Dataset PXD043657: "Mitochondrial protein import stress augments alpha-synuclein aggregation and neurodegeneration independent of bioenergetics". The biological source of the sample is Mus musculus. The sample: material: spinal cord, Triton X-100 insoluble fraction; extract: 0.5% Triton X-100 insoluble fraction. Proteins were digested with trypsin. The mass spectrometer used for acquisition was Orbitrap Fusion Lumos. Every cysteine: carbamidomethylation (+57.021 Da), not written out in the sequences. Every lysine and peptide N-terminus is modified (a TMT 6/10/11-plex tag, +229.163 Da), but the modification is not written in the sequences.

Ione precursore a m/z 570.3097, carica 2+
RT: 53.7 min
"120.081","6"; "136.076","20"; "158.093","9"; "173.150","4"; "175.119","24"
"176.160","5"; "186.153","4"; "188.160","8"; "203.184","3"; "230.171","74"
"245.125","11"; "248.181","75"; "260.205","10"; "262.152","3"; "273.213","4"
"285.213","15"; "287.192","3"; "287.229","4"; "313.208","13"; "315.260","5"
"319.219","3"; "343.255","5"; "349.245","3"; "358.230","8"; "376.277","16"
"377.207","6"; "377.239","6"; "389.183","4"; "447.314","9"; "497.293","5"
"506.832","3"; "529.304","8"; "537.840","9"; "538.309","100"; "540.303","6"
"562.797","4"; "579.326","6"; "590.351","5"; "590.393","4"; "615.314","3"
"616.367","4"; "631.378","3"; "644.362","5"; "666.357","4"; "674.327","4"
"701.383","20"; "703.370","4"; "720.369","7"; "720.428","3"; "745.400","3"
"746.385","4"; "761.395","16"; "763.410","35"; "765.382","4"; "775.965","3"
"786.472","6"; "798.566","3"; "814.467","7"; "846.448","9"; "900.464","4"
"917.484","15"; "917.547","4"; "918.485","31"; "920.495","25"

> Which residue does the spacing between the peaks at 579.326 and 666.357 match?
The observed gap, 87.031, agrees with the residue mass of serine (S), 87.032.

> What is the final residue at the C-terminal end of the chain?
R = arginine.

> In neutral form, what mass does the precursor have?
1138.605 Da, the result of (m/z minus 1.00728) times 2.

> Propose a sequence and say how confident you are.
M[+15.9949]PSFGLSR (near certain, 99%)

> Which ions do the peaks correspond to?
immonium F = 120.08; y1-NH3 = 158.09; y1 = 175.12; tag ion = 230.17; y2-NH3 = 245.13; y2 = 262.15; b1 = 377.21; b3-CH4SO = 497.29; precursor-CH4SO^2+ = 538.31; y5 = 579.33; b4-CH4SO = 644.36; y6 = 666.36; b5-CH4SO = 701.38; y7-H2O = 745.40; y7-NH3 = 746.39; y7 = 763.41; b5 = 765.38; b6-CH4SO = 814.47

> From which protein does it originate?
Periaxin (Prx, O55103), residues 1009 to 1016.

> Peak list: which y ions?
y1, y2, y5, y6 and y7.

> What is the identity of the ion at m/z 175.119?
Assignment for m/z 175.119: y1, i.e. the last residue (R), charge 1+.